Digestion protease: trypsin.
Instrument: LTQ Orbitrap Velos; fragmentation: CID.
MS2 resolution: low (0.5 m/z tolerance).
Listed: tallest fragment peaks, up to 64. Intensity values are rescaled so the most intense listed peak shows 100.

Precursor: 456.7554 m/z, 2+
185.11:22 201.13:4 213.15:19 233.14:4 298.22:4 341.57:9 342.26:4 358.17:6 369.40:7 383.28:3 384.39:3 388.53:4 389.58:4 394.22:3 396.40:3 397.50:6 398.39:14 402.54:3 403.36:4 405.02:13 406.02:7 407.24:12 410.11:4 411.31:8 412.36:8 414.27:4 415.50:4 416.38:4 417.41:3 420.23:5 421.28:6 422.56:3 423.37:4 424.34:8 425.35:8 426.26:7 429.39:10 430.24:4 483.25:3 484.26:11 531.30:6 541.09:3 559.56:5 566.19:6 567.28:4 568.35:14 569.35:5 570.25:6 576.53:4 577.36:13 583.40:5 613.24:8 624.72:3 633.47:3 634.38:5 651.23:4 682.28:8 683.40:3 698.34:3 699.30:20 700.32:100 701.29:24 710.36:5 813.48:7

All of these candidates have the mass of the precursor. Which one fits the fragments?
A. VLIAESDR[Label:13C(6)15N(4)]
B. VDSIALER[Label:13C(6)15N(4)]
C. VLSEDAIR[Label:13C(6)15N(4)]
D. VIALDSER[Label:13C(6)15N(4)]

Candidate C.

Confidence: secure
Marked peaks: y2 +IR[Label:13C(6)15N(4)] = 298.22, y4 +DA = 484.26, y5 +E = 613.24, y6 +S = 700.32, y7 +L = 813.48, y7^2 = 407.24, b2 +VL = 213.15, b4 +SE = 429.39, y6-H2O = 682.28, y7-H2O^2 = 398.39, b4-H2O = 411.31, b7-H2O = 710.36, y1 or a2 = 185.11, b4 iso1 = 430.24, y6 iso1 = 701.29